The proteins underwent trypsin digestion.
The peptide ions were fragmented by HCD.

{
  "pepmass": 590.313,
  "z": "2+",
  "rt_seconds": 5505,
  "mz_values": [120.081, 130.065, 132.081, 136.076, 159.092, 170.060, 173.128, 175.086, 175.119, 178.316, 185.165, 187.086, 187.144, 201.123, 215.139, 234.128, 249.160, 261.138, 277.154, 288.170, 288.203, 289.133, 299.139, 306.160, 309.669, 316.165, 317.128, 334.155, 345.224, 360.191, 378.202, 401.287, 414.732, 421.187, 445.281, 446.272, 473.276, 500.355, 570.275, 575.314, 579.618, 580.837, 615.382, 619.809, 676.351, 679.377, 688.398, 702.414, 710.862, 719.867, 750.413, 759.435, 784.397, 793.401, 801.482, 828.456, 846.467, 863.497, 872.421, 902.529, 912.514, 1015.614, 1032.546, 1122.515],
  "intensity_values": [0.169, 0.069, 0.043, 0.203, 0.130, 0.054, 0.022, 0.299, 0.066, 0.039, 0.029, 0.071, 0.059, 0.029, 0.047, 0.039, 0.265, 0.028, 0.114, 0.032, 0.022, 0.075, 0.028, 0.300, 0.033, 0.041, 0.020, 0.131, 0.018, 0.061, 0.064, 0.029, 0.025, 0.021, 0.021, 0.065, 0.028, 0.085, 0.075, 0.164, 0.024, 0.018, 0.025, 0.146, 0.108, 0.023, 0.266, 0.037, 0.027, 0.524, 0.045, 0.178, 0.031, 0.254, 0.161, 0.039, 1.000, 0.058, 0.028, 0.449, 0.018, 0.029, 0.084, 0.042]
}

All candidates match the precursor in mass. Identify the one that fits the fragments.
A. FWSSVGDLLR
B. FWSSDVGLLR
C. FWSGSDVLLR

C, sequence FWSGSDVLLR. How many b and y ions match? 8 for A, 8 for B and 11 for C.

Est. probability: 0.99
Peak identities: [(175.119, "y1"), (288.203, "y2"), (401.287, "y3"), (500.355, "y4"), (615.382, "y5"), (702.414, "y6"), (759.435, "y7"), (846.467, "y8"), (1032.546, "y9"), (334.155, "b2"), (421.187, "b3"), (828.456, "y8-H2O"), (414.732, "y8-H2O++"), (306.160, "a2"), (120.081, "immonium F"), (159.092, "immonium W")]
Another precursor seems to contribute: YLTLIETGLR, charge 2, m/z 589.84; its peaks: b2 277.154, y3 345.224, b3 378.202, y4 446.272, y5 575.314, y6 688.398, y7 801.482, y8 902.529, y9 1015.614